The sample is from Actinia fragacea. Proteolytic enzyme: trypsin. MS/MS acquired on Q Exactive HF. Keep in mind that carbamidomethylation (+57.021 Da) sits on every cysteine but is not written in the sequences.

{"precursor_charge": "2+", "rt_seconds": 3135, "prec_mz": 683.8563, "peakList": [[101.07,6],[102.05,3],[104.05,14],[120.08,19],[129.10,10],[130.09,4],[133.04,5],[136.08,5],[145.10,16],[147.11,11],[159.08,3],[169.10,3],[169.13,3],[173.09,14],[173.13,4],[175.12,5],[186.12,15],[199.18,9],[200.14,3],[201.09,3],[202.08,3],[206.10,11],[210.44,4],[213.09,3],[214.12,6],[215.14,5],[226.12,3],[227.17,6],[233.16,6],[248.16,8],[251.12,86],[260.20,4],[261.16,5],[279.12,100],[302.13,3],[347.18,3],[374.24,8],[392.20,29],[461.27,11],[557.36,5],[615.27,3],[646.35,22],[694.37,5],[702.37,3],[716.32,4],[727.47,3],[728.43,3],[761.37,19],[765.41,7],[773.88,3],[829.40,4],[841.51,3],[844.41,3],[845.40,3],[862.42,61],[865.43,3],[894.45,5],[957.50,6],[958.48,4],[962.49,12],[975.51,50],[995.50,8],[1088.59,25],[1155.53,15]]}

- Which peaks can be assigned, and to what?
  147.11 [y1], 260.20 [y2], 374.24 [y3], 461.27 [y4], 646.35 [y6], 761.37 [y7], 862.42 [y8], 975.51 [y9], 1088.59 [y10], 279.12 [b2], 392.20 [b3], 129.10 [y1-H2O], 130.09 [y1-NH3], 844.41 [y8-H2O], 845.40 [y8-NH3], 957.50 [y9-H2O], 958.48 [y9-NH3], 251.12 [a2], 199.18 [IL-CO internal], 202.08 [SN internal], 215.14 [LT internal], 227.17 [IL internal], 233.16 [FI-CO internal], 261.16 [FI internal], 101.07 [immonium Q], 104.05 [immonium M], 120.08 [immonium F]

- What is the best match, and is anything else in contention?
  MFILTDGQSNIK
ID confidence: 99%
Likely also present: NVCTEAGMFAIR [z=2] - 175.12 [y1], 214.12 [b2], 694.37 [y6], 765.41 [y7], 894.45 [y8], 995.50 [y9], 1155.53 [y10]